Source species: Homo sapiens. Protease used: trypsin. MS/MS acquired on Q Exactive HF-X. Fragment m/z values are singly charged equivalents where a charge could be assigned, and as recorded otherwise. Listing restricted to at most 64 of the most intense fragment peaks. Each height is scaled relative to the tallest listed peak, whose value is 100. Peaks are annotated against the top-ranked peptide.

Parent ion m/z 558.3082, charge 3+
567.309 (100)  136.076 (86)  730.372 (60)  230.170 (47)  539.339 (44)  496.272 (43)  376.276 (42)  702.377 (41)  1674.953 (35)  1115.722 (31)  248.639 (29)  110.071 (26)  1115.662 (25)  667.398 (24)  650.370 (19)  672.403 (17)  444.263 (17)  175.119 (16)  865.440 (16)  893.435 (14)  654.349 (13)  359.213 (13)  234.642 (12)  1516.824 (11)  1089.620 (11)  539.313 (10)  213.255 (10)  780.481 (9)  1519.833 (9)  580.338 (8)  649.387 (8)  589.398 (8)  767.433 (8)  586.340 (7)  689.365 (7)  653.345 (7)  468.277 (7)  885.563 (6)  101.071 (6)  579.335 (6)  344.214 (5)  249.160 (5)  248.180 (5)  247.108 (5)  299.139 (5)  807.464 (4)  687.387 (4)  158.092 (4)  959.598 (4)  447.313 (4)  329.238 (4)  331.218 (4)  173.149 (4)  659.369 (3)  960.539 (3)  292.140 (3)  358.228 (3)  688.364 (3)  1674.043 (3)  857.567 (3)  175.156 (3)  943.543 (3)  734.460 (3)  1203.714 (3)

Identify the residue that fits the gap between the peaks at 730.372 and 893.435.
gap=163.063; residue=tyrosine (Y); residue mass=163.063

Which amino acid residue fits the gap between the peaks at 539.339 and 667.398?
The interval measures 128.059 and matches glutamine (Q), residue mass 128.059.

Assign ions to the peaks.
  101.071 imm Q
  110.071 imm H
  136.076 imm Y
  230.170 whole tag
  248.639 b2(2+)
  331.218 a1
  359.213 b1
  376.276 y1
  468.277 a2
  496.272 b2
  539.313 a3
  539.339 y2
  567.309 b3
  649.387 y3-H2O
  650.370 y3-NH3
  667.398 y3
  702.377 a4
  730.372 b4
  780.481 y4
  865.440 a5
  893.435 b5
  943.543 y5

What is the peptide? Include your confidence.
[+229.1629]-EHAYYLQYK[+229.1629] [99%]

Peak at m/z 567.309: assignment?
The ion observed at m/z 567.309 is b3. It represents the first 3 residues (EHA), charge 1+.

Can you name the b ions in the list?
b1, b2, b3, b4 and b5.

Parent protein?
Superoxide dismutase [Mn], mitochondrial (SOD2, P04179), residues 186 to 194.

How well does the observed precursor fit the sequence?
Since the calculated m/z is 558.3082, the error works out to +0.1 ppm.